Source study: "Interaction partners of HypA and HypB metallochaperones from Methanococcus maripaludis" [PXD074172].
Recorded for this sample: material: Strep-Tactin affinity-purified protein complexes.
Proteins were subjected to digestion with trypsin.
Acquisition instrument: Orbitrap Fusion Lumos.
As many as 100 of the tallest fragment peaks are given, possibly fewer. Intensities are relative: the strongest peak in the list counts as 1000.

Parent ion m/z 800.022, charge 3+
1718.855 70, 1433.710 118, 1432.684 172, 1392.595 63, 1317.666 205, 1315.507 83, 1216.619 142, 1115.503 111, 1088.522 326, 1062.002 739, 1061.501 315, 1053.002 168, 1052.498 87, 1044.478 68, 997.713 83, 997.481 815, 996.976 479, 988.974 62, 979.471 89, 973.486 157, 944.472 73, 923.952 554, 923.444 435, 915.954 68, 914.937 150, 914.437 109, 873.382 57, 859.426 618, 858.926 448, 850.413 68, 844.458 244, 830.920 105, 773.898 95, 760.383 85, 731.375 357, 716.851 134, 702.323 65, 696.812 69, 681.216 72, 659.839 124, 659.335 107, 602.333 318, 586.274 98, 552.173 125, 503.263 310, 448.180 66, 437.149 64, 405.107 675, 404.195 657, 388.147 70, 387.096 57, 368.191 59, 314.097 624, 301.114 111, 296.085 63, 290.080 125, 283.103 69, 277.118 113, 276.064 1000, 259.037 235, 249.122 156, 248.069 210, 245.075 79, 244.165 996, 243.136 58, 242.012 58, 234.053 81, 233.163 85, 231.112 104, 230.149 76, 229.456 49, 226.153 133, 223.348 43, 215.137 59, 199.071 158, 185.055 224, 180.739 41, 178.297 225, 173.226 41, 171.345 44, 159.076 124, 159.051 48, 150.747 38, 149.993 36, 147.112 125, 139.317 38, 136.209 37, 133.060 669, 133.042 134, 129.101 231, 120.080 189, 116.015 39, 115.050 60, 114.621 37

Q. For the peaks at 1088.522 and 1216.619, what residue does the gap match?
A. Taking the difference yields 128.097, in agreement with lysine (K), residue mass 128.095.

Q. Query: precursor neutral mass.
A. 2397.044 Da, from (m/z − 1.00728) × 3.

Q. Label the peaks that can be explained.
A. 276.064: b2; 244.165: y2; 997.481: y17++; 1062.002: y18++; 405.107: b3; 404.195: y3; 859.426: y15++; 731.375: y6; 1088.522: y9; 602.333: y5; 503.263: y4; 844.458: y7; 129.101: y1-H2O; 248.069: a2; 1317.666: y11; 120.080: Imm-F; 1432.684: y12; 1053.002: y18-H2O++; 973.486: y8; 249.122: int(EF-CO); 914.937: y16-H2O++; 1216.619: y10; 716.851: y12++; 133.042: Imm-C(cam); 226.153: y2-H2O; 147.112: y1; 552.173: b4; 290.080: int(C(+57.02)E); 659.839: y11++ 13C; 277.118: int(EF); 659.335: y11++; 245.075: int(DE); 230.149: int(TK); 681.216: b5; 850.413: y15-H2O++; 437.149: int(C(+57.02)EF); 387.096: b3-H2O

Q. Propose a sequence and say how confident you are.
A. DC(+57.02)EFEGDLDTKDELEVVC(+57.02)PK [very likely]

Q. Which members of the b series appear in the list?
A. b2, b3, b4 and b5.

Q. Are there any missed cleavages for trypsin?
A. Yes: after K11 (1 in all).